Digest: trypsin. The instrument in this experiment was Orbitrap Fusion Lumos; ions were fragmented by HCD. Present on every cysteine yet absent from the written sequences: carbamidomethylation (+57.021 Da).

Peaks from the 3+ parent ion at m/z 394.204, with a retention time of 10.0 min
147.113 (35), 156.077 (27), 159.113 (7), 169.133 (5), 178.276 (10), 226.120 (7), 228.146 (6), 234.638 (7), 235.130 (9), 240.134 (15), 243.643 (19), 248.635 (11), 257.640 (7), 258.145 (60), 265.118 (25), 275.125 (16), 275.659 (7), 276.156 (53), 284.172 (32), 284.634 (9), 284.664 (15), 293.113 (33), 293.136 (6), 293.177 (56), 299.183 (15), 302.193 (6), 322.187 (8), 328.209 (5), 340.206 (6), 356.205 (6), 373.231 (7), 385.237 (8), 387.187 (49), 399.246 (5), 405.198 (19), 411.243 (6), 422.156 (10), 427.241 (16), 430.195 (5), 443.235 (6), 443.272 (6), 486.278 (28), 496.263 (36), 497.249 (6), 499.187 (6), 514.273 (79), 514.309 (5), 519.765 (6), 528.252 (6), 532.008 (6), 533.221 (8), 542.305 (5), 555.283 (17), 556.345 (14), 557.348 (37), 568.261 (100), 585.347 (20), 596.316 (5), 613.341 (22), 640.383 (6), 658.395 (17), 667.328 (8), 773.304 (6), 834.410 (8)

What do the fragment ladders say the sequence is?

Precursor (3+) at m/z 394.204: neutral mass 1179.590 Da.

y ladder (C-terminus first), start = water + proton (19.018):
y1 147.113: +128.095 = K
y2 276.156: +129.043 = E
y3 405.198: +129.042 = E
y4 568.261: +163.063 = Y
y5 667.328: +99.067 = V
Intact peptide (MH+) less the final y ion: 513.27 = residues not identified by this step

The b series goes from the N-terminus, and its starting value is a proton (1.007):
b? 299.183: +298.176 = residues not identified by this step
b? 427.241: +128.058 = Q
b? 514.273: +87.032 = S
b? 613.341: +99.068 = V

What the steps support is [298.176]QSVYEEK; they leave the rest open.

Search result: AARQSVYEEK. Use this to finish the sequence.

AAR accounts for the 298.176 gap (calc. 298.175).
Total: 1179.588 Da calculated, 1179.590 Da from the precursor.

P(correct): 0.99
Peak labels:
mz,ion
147.113,y1
228.146,internal AR
248.635,b5-H2O^2
257.640,b5^2
258.145,y2-H2O
265.118,internal YE-CO
276.156,y2
284.634,y4^2
293.113,internal YE
299.183,b3
356.205,internal ARQ
387.187,y3-H2O
399.246,a4
405.198,y3
422.156,internal YEE
427.241,b4
443.235,internal ARQS
486.278,a5
496.263,b5-H2O
497.249,b5-NH3
514.273,b5
519.765,y8^2
555.283,y9^2
568.261,y4
585.347,a6
596.316,b6-NH3
613.341,b6
667.328,y5